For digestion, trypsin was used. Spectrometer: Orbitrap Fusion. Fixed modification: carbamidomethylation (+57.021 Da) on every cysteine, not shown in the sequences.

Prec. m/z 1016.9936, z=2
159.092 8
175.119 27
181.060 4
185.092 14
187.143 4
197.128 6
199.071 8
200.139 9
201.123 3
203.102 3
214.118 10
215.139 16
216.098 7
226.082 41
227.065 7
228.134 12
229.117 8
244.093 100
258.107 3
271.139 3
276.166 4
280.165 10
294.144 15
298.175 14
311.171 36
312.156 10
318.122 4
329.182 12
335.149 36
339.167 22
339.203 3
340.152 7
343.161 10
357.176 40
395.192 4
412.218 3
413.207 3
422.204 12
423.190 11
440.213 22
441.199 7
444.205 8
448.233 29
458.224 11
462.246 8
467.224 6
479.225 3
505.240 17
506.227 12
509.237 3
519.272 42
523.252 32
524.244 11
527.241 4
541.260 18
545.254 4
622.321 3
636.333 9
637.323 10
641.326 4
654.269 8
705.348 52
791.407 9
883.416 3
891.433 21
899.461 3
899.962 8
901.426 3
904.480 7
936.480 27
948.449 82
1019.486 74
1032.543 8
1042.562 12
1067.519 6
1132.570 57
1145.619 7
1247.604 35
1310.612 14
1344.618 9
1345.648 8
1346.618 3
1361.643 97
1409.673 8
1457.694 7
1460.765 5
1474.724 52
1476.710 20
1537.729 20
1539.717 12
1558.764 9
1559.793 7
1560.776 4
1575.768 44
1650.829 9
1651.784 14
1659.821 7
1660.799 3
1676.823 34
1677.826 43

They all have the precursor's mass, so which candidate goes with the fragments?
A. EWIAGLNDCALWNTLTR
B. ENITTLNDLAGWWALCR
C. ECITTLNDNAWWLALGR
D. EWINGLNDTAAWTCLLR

Answer: B
Looking at matched b and y ions, we get 3 for A, 18 for B, 1 for C and 1 for D.

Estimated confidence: 99%
Ions assigned: 159.092 -> imm W | 175.119 -> y1 | 185.092 -> int(TT-H2O) | 187.143 -> int(IT-CO) | 197.128 -> int(IT-H2O) | 200.139 -> int(NI-CO) | 201.123 -> int(DL-CO) | 203.102 -> int(TT) | 215.139 -> int(IT) | 216.098 -> a2 | 226.082 -> b2-H2O | 227.065 -> b2-NH3 | 228.134 -> int(NI) | 229.117 -> int(DL) | 244.093 -> b2 | 318.122 -> y2-NH3 | 329.182 -> a3 | 335.149 -> y2 | 339.167 -> b3-H2O | 340.152 -> b3-NH3 | 343.161 -> int(LND) | 357.176 -> b3 | 440.213 -> b4-H2O | 441.199 -> b4-NH3 | 444.205 -> int(WWA) | 448.233 -> y3 | 458.224 -> b4 | 519.272 -> y4 | 541.260 -> b5-H2O | 705.348 -> y5 | 883.416 -> b8-H2O | 891.433 -> y6 | 901.426 -> b8 | 948.449 -> y7 | 1019.486 -> y8 | 1132.570 -> y9 | 1247.604 -> y10 | 1344.618 -> y11-NH3 | 1361.643 -> y11 | 1457.694 -> y12-NH3 | 1474.724 -> y12 | 1575.768 -> y13 | 1676.823 -> y14 | 1677.826 -> y14 isotope